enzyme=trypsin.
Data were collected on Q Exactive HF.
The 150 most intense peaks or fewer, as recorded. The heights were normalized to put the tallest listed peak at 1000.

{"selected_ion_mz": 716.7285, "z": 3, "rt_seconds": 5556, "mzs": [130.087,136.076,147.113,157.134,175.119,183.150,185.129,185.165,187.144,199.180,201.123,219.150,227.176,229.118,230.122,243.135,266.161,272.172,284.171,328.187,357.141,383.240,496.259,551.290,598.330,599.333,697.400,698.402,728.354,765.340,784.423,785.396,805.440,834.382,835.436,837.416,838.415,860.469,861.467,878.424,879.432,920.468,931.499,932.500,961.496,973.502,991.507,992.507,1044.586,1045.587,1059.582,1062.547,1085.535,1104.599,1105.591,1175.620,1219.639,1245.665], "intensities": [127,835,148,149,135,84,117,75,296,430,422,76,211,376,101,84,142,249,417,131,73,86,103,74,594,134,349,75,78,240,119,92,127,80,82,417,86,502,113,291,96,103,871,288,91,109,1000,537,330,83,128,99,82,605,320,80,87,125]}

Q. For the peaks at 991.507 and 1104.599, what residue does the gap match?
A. Peak-to-peak difference 113.092; matches leucine or isoleucine (L/I), residue mass 113.084.

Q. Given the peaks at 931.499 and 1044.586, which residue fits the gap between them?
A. A difference of 113.087 is observed; it matches leucine or isoleucine (L/I), residue mass 113.084.

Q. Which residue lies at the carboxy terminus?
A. Lysine, symbol K.

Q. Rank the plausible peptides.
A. ILKDFSGTEILAYVSQVHK (prob. 99%)

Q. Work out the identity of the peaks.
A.
- y1, 147.113
- y2, 284.171
- y3, 383.240
- y5, 598.330
- y6, 697.400
- y7, 860.469
- y8, 931.499
- y9, 1044.586
- y17^2, 961.496
- b2, 227.176
- b9, 991.507
- b9^2, 496.259
- b10, 1104.599
- y1-NH3, 130.087
- y2-H2O, 266.161
- b9-H2O, 973.502
- a2, 199.180
- internal LA-CO, 157.134
- internal LA, 185.129
- internal EI, 243.135
- immonium Y, 136.076
- y5+i, 599.333
- y6+i, 698.402
- y7+i, 861.467
- y8+i, 932.500
- b9+i, 992.507
- y9+i, 1045.587

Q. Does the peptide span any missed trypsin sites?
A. Cleavage was missed after K3, for a total of 1.